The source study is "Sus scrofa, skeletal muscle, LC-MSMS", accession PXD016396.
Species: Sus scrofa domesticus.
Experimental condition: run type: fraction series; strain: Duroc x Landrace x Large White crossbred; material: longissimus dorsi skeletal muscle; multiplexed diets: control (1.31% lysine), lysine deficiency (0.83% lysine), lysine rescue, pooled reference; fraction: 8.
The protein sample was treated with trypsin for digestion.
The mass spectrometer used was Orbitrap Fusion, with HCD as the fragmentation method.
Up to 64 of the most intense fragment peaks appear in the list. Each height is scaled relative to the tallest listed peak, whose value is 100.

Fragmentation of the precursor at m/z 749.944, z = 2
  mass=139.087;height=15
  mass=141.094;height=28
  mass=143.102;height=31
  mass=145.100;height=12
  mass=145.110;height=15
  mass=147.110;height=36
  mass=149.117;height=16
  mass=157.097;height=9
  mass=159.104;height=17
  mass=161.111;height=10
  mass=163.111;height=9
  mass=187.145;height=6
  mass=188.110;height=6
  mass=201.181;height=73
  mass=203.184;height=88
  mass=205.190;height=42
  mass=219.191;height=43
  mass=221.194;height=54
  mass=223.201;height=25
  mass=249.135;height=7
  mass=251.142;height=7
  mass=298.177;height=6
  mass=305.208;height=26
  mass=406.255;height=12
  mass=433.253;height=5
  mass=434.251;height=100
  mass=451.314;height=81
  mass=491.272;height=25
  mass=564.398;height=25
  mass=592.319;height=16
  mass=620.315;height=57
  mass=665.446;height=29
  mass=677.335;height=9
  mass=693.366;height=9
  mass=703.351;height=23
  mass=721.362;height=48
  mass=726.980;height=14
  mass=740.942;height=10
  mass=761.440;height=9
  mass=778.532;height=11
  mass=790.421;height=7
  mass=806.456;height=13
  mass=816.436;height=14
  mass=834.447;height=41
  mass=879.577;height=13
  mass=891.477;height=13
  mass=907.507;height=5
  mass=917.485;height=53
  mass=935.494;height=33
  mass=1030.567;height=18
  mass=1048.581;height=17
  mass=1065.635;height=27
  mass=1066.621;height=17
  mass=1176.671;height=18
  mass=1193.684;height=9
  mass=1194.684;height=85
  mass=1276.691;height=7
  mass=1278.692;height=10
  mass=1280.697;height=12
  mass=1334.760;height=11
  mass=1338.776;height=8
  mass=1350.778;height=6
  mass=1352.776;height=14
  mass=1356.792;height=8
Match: (+304.21)-EGETLTLK(+304.21), 0.99
Modifications: an iTRAQ 8-plex tag on the N-terminus and an iTRAQ 8-plex tag on K8
Molecular formula: C52[13C]14H115N15[15N]2O21
Theoretical neutral mass: 1497.8864 Da
Share of listed intensity explained: 44%
Bond coverage: 7 of 7
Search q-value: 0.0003
Neutral mass: 1497.873 Da
Residues whose order the peaks leave open: none
Annotated peaks:
m/z 434.25: b1
m/z 451.31: y1
m/z 620.32: b3
m/z 917.49: b6-H2O
m/z 721.36: b4
m/z 834.45: b5
m/z 935.49: b6
m/z 665.45: y3
m/z 1065.64: y7
m/z 564.40: y2
m/z 491.27: b2
m/z 703.35: b4-H2O
m/z 1030.57: b7-H2O
m/z 1048.58: b7
m/z 592.32: a3
m/z 816.44: b5-H2O
m/z 806.46: a5
m/z 879.58: y5
m/z 406.26: a1
m/z 778.53: y4
m/z 740.94: precursor-H2O++
m/z 693.37: a4